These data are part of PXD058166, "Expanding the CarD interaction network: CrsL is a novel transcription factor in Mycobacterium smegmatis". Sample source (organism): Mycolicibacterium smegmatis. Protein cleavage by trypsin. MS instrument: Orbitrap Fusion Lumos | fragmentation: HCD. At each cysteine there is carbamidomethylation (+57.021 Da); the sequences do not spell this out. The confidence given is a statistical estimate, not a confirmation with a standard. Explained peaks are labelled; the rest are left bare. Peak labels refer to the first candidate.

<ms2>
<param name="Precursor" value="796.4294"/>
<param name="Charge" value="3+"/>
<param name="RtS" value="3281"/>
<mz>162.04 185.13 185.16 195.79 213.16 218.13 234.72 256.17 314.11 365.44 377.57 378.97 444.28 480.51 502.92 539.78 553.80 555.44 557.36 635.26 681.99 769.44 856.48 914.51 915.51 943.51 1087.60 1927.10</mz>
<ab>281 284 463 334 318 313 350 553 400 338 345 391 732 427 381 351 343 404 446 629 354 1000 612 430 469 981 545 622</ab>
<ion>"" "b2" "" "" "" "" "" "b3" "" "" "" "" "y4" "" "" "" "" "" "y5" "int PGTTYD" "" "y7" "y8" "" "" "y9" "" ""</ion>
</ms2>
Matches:
* LAALLTQPGTTYDVSSPDLPTVK (confidence 90%)
Elemental formula: C107H175N25O36
Theoretical neutral mass: 2386.2632 Da
Cleavages seen: 7 of 22
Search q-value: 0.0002
Protein's organism: Mycolicibacterium smegmatis
Order not fixed by the main ion series: L1-A2, L4-V14, P17-D18, P20-K23